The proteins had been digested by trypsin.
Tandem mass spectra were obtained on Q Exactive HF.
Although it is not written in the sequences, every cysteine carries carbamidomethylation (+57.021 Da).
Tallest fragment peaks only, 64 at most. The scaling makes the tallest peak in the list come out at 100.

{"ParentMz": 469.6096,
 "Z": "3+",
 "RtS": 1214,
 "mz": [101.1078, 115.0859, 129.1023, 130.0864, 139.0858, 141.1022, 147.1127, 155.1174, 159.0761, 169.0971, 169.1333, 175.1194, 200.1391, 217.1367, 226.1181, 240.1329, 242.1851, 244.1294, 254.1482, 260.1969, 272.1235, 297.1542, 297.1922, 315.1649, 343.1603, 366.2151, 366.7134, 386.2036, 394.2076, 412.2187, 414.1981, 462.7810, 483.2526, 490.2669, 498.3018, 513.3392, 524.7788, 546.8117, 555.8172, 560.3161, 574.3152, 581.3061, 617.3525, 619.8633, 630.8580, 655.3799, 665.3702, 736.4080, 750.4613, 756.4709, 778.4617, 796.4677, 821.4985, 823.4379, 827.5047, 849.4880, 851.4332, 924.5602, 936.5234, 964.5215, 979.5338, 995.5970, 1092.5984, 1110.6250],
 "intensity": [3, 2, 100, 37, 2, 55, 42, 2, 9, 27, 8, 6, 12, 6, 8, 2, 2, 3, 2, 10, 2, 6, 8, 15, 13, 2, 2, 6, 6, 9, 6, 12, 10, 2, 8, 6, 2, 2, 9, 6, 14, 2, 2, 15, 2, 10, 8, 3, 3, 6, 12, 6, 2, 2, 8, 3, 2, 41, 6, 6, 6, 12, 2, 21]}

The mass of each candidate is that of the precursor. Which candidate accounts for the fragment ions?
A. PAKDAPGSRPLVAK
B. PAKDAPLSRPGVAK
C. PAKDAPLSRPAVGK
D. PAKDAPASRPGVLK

Best fit: D
Count of matched b and y ions: 15 for A, 16 for B, 16 for C and 20 for D.

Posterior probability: 99%
Matched peaks: 147.1127: y(1), 260.1969: y(2), 513.3392: y(5), 756.4709: y(7), 827.5047: y(8), 924.5602: y(9), 462.7810: y(9)++, 995.5970: y(10), 498.3018: y(10)++, 1110.6250: y(11), 555.8172: y(11)++, 619.8633: y(12)++, 655.3799: y(13)++, 169.0971: b(2), 297.1922: b(3), 412.2187: b(4), 483.2526: b(5), 524.7788: b(11)++, 574.3152: b(12)++, 630.8580: b(13)++, 129.1023: y(1)-H2O, 130.0864: y(1)-NH3, 242.1851: y(2)-H2O, 546.8117: y(11)-H2O++, 394.2076: b(4)-H2O, 141.1022: a(2), 159.0761: int AS, 200.1391: int AK, 240.1329: int APA, 244.1294: int KD, 254.1482: int PGV, 315.1649: int AKD, 386.2036: int AKDA, 101.1078: immonium K